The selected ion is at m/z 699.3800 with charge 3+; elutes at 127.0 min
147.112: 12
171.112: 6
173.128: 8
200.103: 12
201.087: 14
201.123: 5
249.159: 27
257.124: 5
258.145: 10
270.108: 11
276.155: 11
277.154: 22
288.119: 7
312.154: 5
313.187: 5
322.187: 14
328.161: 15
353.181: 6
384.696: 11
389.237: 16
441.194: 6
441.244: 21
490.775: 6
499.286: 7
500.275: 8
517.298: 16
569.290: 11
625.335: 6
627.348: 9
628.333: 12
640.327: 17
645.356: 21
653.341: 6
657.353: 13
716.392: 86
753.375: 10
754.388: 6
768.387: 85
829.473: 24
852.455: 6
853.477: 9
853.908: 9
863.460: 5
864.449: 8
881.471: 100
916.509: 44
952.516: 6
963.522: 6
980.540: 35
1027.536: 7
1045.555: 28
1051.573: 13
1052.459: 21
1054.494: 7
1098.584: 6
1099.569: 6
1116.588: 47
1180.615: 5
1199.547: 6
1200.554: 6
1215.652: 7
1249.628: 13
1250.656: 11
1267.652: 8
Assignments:
- b(8)+, 881.47
- y(6)+, 716.39
- b(7)+, 768.39
- y(10)+, 1116.59
- y(8)+, 916.51
- b(9)+, 980.54
- y(9)+, 1045.56
- y(7)+, 829.47
- y(5)+, 645.36
- b(8)++, 441.24
- b(6)+, 640.33
- y(3)+, 389.24
- y(4)+, 517.30
- AQQ internal, 328.16
- AE internal, 201.09
- b(12)-H2O+, 1249.63
- b(10)+, 1051.57
- y(5)-NH3+, 628.33
- AQ internal, 200.10
- y(1)+, 147.11
- b(5)+, 569.29
- b(7)++, 384.70
- y(2)+, 276.16
- AES-H2O internal, 270.11
- y(2)-H2O+, 258.15
- a(8)+, 853.48
- y(5)-H2O+, 627.35
- SI-CO internal, 173.13
- y(4)-NH3+, 500.28
- b(8)-NH3+, 864.45
- b(12)+, 1267.65
- y(11)+, 1215.65
- AES internal, 288.12
- y(4)-H2O+, 499.29
- y(9)-H2O+, 1027.54
- y(10)-NH3+, 1099.57
- PDLD internal, 441.19
- b(9)++, 490.78
- y(10)-H2O+, 1098.58
- VA internal, 171.11
- b(9)-NH3+, 963.52
- SI internal, 201.12
- b(6)-NH3++, 312.15
- QQ internal, 257.12
- b(8)-H2O+, 863.46
- b(11)+, 1180.62
- a(3)+, 313.19
Possible identities:
1. KPDLDAQLVAESIAQQLEK [0.99]
Modifications: none | Chemical formula: C91H154N24O32 | Precursor error: +1.0 ppm | Matched intensity: 82% | Bonds covered: 14 of 18 | Taxon: Bdellovibrio bacteriovorus | Precursor neutral mass: 2095.118 Da | Order not fixed by the main ion series: K1-D5

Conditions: The peptides come from proteins digested with trypsin. Which fragmentation method? HCD.